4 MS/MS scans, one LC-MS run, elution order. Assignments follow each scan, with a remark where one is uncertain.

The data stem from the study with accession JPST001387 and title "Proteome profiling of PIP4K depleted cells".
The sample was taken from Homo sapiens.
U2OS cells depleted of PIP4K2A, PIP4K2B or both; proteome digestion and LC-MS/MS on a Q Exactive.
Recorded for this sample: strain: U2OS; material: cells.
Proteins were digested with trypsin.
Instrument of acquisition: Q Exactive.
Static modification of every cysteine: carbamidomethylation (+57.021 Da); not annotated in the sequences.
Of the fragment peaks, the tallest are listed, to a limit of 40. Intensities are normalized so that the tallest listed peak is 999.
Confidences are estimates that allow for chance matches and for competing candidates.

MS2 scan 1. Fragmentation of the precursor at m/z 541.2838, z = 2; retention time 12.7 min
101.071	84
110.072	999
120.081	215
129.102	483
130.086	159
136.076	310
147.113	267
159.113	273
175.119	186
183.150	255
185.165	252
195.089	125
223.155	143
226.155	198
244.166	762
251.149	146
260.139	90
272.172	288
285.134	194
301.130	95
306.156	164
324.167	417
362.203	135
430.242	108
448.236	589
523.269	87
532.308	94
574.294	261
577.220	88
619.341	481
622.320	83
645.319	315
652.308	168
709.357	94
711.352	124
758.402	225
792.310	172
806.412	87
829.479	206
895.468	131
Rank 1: SVHISNAEPK
Est. probability: 99%
Also possible: none in contention
Interpreted peaks:
y1 +K: 147.113
y2 +P: 244.166
y6: 645.319
y7 +I: 758.402
y8 +H: 895.468
y8++: 448.236
b3 +SVH: 324.167
b7: 709.357
y1-H2O: 129.102
y1-NH3: 130.086
y2-H2O: 226.155
b3-H2O: 306.156
a2: 159.113
HI-CO internal: 223.155
HI internal: 251.149
immonium H: 110.072

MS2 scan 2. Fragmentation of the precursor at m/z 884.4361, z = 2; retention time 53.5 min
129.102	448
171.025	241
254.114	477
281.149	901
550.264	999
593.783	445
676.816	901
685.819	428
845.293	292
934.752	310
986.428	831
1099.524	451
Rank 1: KVSPESNEDISTTVVY
Est. probability: 90%
Also possible: none in contention
Interpreted peaks:
y2 +VY: 281.149
b9: 986.428
b10 +I: 1099.524
b10++: 550.264
b11++ +S: 593.783
b13-H2O++: 685.819

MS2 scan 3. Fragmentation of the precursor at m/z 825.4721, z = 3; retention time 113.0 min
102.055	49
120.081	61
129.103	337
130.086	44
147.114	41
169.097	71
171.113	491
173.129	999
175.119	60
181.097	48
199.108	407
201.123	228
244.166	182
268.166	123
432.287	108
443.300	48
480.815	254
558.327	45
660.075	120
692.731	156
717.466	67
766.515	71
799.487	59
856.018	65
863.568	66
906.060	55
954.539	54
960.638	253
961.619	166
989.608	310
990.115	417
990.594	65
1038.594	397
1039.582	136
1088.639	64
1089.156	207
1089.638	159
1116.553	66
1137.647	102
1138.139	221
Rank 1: SLPTPAVLLS(+79.97)PTKEPPPLLAKPK
Est. probability: 75%
Also possible: none in contention
Interpreted peaks:
y1 +K: 147.114
y2 +P: 244.166
y4 +AK: 443.300
y7 +PLL: 766.515
y8 +P: 863.568
y8++: 432.287
y9 +P: 960.638
y9++: 480.815
y17++: 954.539
y19++ +PA: 1038.594
y21++ +PT: 1137.647
b2 +SL: 201.123
y1-H2O: 129.103
y1-NH3: 130.086
y15-H3PO4++: 799.487
y16-H3PO4++: 856.018
y19-H3PO4++: 989.608
y21-H3PO4++: 1088.639
a2: 173.129
PA internal: 169.097
AV internal: 171.113
PT-H2O internal: 181.097
PT internal: 199.108
PAV internal: 268.166
immonium E: 102.055
y19-H3PO4++ 13C: 990.115
y21++ 13C: 1138.139

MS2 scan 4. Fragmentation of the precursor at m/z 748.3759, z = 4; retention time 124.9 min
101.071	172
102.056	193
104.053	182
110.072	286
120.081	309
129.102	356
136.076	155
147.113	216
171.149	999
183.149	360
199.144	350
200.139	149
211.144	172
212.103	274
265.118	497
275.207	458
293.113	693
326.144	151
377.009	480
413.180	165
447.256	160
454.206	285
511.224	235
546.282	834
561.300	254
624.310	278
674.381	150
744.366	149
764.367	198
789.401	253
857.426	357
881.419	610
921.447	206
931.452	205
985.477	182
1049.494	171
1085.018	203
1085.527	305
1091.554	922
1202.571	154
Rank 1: VVPNNQGIAQEEALHLIDEMDLNGDKK
Est. probability: 90%
Also possible: none in contention
Interpreted peaks:
y1 +K: 147.113
y2 +K: 275.207
y4 +GD: 447.256
y5 +N: 561.300
y6 +L: 674.381
y7 +D: 789.401
y9 +EM: 1049.494
y13++: 764.367
y17++: 985.477
y19++ +AQ: 1085.018
y25+++: 931.452
b2 +VV: 199.144
y1-H2O: 129.102
a2: 171.149
PNN internal: 326.144
PNNQ internal: 454.206
PNNQG internal: 511.224
PNNQGI internal: 624.310
immonium Q: 101.071
immonium E: 102.056
immonium M: 104.053
immonium H: 110.072
y19++ 13C: 1085.527